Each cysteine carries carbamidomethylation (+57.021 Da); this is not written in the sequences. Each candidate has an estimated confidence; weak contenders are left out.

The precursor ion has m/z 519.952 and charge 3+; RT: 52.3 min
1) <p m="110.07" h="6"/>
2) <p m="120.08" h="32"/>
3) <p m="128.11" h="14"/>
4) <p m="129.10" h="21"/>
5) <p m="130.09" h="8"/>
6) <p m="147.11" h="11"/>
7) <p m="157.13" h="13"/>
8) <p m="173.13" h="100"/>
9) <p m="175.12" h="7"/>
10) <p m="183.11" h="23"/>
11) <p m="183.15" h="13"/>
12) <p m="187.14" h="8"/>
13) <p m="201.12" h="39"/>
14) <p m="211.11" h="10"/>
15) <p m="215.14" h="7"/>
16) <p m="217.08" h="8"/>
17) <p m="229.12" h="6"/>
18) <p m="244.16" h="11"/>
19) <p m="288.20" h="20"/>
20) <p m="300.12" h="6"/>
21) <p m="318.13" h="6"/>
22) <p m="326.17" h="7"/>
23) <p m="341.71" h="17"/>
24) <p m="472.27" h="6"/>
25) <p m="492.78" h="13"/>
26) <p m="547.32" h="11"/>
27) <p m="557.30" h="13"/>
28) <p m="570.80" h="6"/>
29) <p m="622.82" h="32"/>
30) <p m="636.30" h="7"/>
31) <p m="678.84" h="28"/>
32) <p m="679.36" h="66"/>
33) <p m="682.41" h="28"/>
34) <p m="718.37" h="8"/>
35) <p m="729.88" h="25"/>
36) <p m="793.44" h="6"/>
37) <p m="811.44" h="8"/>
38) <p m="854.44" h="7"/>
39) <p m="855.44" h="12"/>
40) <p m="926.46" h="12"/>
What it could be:
- VTLMEIPSRNEIR (confidence 99%)
Modifications: none | Intensity explained: 53% | Bond coverage: 7 of 12 | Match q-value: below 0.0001 | From protein: Eukaryotic translation initiation factor 3 subunit B (A0A7M7GFP2) | Location: 367-379 | Order taken from the database: I6-E11
Ions assigned:
1) <p m="110.07" h="6"/> = unknown
2) <p m="120.08" h="32"/> = unknown
3) <p m="128.11" h="14"/> = unknown
4) <p m="129.10" h="21"/> = unknown
5) <p m="130.09" h="8"/> = unknown
6) <p m="147.11" h="11"/> = unknown
7) <p m="157.13" h="13"/> = unknown
8) <p m="173.13" h="100"/> = a2
9) <p m="175.12" h="7"/> = y1
10) <p m="183.11" h="23"/> = b2-H2O
11) <p m="183.15" h="13"/> = unknown
12) <p m="187.14" h="8"/> = internal-TL-CO
13) <p m="201.12" h="39"/> = b2
14) <p m="211.11" h="10"/> = unknown
15) <p m="215.14" h="7"/> = internal-TL
16) <p m="217.08" h="8"/> = unknown
17) <p m="229.12" h="6"/> = unknown
18) <p m="244.16" h="11"/> = unknown
19) <p m="288.20" h="20"/> = y2
20) <p m="300.12" h="6"/> = unknown
21) <p m="318.13" h="6"/> = unknown
22) <p m="326.17" h="7"/> = unknown
23) <p m="341.71" h="17"/> = unknown
24) <p m="472.27" h="6"/> = unknown
25) <p m="492.78" h="13"/> = y8++
26) <p m="547.32" h="11"/> = unknown
27) <p m="557.30" h="13"/> = y9++
28) <p m="570.80" h="6"/> = unknown
29) <p m="622.82" h="32"/> = y10++
30) <p m="636.30" h="7"/> = unknown
31) <p m="678.84" h="28"/> = unknown
32) <p m="679.36" h="66"/> = y11++
33) <p m="682.41" h="28"/> = unknown
34) <p m="718.37" h="8"/> = unknown
35) <p m="729.88" h="25"/> = y12++
36) <p m="793.44" h="6"/> = unknown
37) <p m="811.44" h="8"/> = unknown
38) <p m="854.44" h="7"/> = y7-NH3
39) <p m="855.44" h="12"/> = unknown
40) <p m="926.46" h="12"/> = unknown

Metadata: The sample was sourced from Nasonia vitripennis. Digestion protease: trypsin. The instrument was Q Exactive HF.